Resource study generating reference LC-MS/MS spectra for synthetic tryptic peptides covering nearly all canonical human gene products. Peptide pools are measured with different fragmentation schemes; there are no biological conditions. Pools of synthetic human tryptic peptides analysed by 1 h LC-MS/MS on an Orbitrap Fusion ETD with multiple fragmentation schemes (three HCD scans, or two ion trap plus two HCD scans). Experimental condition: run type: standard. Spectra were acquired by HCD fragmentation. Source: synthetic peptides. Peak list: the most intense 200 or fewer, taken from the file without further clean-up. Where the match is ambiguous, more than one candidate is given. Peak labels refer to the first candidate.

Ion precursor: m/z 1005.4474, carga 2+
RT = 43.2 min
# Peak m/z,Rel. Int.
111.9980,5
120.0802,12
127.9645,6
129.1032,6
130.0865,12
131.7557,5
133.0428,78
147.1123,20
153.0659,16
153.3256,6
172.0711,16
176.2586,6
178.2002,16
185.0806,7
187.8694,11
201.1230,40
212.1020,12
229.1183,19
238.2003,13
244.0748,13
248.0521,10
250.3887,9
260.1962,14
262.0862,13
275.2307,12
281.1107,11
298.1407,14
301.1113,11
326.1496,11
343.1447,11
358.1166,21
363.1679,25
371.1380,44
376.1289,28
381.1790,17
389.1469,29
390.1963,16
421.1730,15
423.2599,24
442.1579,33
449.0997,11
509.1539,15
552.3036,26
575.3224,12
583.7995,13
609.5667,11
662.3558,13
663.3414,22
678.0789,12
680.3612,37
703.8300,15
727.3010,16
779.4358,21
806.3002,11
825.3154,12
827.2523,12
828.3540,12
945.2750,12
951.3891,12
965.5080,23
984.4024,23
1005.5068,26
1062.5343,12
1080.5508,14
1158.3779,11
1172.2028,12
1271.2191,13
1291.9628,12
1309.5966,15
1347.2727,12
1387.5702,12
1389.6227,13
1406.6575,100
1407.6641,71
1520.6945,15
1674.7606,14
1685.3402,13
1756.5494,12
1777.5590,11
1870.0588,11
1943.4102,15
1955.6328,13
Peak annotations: 147.11 is y1 +K | 260.20 is y2 +I | 423.26 is y3 +Y | 552.30 is y4 +E | 680.36 is y5 +Q | 779.44 is y6 +V | 965.51 is y7 +W | 1080.55 is y8 +D | 1309.60 is y10 +ND | 1406.66 is y11 +P | 703.83 is y11(2+) | 1520.69 is y12 +N | 229.12 is b2 +EV | 389.15 is b3 +C(cam) | 129.10 is y1-H2O | 130.09 is y1-NH3 | 662.36 is y5-H2O | 663.34 is y5-NH3 | 1062.53 is y8-H2O | 1389.62 is y11-NH3 | 371.14 is b3-H2O | 201.12 is a2 | 358.12 is internal-C(cam)TN-H2O | 376.13 is internal-C(cam)TN | 421.17 is internal-QEY | 442.16 is internal-PNDD | 727.30 is internal-PNDDWV | 133.04 is Imm-C(cam) | 1407.66 is y11 iso1
Peptide: EVC(cam)TNPNDDWVQEYIK
Confidence: 0.99
Other candidates: none close
Mods: carbamidomethylation on C3
Formula: C87H128N22O31S
Theoretical neutral mass: 2008.8837 Da
Intensity explained: 55%
Bond coverage: 13 of 15
Precursor neutral mass: 2008.880 Da